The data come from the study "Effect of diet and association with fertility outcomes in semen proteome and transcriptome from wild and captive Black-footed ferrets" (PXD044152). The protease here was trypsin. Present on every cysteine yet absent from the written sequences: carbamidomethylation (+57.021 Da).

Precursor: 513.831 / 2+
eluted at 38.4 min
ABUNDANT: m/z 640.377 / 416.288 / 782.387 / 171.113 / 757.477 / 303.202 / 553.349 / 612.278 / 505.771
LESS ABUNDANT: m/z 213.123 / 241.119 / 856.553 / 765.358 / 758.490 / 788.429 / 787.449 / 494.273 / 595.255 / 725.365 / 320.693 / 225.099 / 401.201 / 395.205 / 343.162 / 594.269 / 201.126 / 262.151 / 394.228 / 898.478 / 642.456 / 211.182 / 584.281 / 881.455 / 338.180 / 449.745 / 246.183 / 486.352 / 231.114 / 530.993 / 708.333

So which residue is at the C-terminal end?
Lysine, K.

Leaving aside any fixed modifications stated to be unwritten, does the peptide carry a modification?
Nope.

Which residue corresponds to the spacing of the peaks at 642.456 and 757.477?
That is a gap of 115.021, so it matches aspartate (D) (residue mass 115.027).

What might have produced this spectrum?
VAVDLIGLVK (prob. 99%)

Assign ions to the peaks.
* 416.29 = y4
* 171.11 = b2
* 757.48 = y7
* 856.55 = y8
* 642.46 = y6
* 246.18 = y2